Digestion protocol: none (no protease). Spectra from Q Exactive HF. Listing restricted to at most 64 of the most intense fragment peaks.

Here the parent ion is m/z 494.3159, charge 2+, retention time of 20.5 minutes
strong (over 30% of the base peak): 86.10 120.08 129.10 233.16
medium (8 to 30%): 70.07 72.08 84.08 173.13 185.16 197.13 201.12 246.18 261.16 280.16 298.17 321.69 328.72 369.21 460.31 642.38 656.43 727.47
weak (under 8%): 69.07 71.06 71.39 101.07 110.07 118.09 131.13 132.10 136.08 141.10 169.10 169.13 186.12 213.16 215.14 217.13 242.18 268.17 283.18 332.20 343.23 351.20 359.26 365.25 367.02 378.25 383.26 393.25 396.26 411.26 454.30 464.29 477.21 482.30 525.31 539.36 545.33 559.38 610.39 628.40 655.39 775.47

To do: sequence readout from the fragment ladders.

For precursor m/z 494.3159 and charge 2+: neutral mass 986.617 Da.

The y series is read from the C-terminus and starts from water plus a proton (19.018):
y1 118.09: +99.07 = V
y2 246.18: +128.09 = K
y3 359.26: +113.08 = L/I
y4 460.31: +101.05 = T
y5 559.38: +99.07 = V
y6 656.43: +97.05 = P
y7 727.47: +71.04 = A
Final y -> MH+: 260.15 = possibly F + L/I

For the b series, read from the N-terminus and start from a proton (1.007):
b2 261.16: +260.15 = possibly F + L/I
b3 332.20: +71.04 = A

Partial sequence: [260.15 Da]APVTLKV. L stands for leucine or isoleucine, which have the same mass.

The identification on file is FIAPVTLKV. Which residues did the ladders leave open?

Gap 260.15 -> FI (260.152)
Total: 986.616 Da calculated, 986.617 Da from the precursor.

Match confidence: 0.99
Fragment ions: 70.07 Imm-P; 72.08 Imm-V; 84.08 Imm-K-17; 86.10 Imm-L/I; 118.09 y1; 120.08 Imm-F; 141.10 int AP-28; 169.10 int AP; 169.13 int PV-28; 173.13 int VT-28; 197.13 int PV; 201.12 int VT; 215.14 int TL; 233.16 a2; 242.18 int LK; 246.18 y2; 261.16 b2; 268.17 int APV; 280.16 int PVT-18; 298.17 int PVT; 328.72 y6(2+); 332.20 b3; 343.23 int TLK; 359.26 y3; 369.21 int APVT; 411.26 int PVTL; 460.31 y4; 539.36 int PVTLK; 559.38 y5; 656.43 y6; 727.47 y7